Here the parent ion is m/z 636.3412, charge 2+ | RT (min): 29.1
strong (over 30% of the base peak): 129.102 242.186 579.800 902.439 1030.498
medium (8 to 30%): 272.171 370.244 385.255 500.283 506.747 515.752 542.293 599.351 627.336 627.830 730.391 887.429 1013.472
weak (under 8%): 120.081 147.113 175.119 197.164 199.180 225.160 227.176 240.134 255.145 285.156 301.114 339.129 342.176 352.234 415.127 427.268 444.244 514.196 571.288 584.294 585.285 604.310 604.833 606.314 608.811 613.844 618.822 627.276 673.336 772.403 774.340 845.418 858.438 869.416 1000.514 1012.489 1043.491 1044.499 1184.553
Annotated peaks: 175.12 = y1 +R | 272.17 = y2 +P | 385.26 = y3 +L | 500.28 = y4 +D | 599.35 = y5 +V | 730.39 = y6 +M | 845.42 = y7 +D | 902.44 = y8 +G | 1030.50 = y9 +Q | 515.75 = y9++ | 579.80 = y10++ +K | 242.19 = b2 +LK | 370.24 = b3 +Q | 427.27 = b4 +G | 542.29 = b5 +D | 673.34 = b6 +M | 772.40 = b7 +V | 887.43 = b8 +D | 1000.51 = b9 +L | 255.15 = y2-NH3 | 1012.49 = y9-H2O | 1013.47 = y9-NH3 | 506.75 = y9-H2O++ | 571.29 = y10-NH3++ | 225.16 = b2-NH3 | 352.23 = b3-H2O | 869.42 = b8-H2O | 627.34 = precursor-H2O++ | 627.83 = precursor-NH3++ | 301.11 = QGD internal
Rank 1: LKQGDMVDLPR 99%
PTMs: none
Theoretical neutral mass: 1270.6704 Da
Intensity explained: 81%
Bonds covered: 10 of 10
Observed mass: 1270.668 Da

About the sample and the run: Conditions of this sample: run type: standard. For these spectra the fragmentation method was HCD. Source: synthetic peptides.